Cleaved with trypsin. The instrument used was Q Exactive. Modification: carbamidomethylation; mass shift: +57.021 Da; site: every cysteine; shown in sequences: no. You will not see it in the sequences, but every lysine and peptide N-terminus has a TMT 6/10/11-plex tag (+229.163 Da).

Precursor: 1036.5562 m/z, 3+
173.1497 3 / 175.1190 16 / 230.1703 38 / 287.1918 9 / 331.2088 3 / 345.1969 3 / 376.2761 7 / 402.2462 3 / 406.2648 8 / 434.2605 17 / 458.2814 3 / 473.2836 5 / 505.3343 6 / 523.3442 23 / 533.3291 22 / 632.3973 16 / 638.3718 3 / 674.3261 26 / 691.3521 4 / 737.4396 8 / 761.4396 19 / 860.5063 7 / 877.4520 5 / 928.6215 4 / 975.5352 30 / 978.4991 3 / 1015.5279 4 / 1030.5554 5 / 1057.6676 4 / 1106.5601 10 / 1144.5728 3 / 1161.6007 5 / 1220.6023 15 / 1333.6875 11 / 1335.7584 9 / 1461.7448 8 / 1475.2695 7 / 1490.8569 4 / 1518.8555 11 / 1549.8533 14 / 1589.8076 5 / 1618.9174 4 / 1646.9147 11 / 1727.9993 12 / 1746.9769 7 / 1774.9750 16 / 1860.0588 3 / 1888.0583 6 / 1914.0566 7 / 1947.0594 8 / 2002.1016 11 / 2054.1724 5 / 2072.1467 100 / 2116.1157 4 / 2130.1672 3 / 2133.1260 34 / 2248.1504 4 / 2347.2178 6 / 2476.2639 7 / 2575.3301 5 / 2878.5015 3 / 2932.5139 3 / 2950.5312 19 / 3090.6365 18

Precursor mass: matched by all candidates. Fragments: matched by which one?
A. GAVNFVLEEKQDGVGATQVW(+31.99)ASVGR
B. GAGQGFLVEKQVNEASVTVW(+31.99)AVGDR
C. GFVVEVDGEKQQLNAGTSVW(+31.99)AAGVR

Candidate C: GFVVEVDGEKQQLNAGTSVW(+31.99)AAGVR.

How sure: probable
Peaks accounted for: y1 (175.1190) | intact tag (230.1703) | b1 (287.1918) | y3 (331.2088) | y4 (402.2462) | a2 (406.2648) | b2 (434.2605) | y5 (473.2836) | a3 (505.3343) | b3 (533.3291) | b4 (632.3973) | y6-NH3 (674.3261) | y6 (691.3521) | b5 (761.4396) | b6 (860.5063) | y8 (877.4520) | b7 (975.5352) | y9 (978.4991) | parent-H2O+++ (1030.5554) | y11 (1106.5601) | b9 (1161.6007) | y12 (1220.6023) | y13 (1333.6875) | y14 (1461.7448) | a10 (1490.8569) | b10 (1518.8555) | y15 (1589.8076) | a11 (1618.9174) | b11 (1646.9147) | a12 (1746.9769) | b12 (1774.9750) | a13 (1860.0588) | b13 (1888.0583) | y16 (1947.0594) | b14 (2002.1016) | y18-NH3 (2116.1157) | b16 (2130.1672) | y18 (2133.1260) | y19 (2248.1504) | y20 (2347.2178) | y21 (2476.2639) | y22 (2575.3301)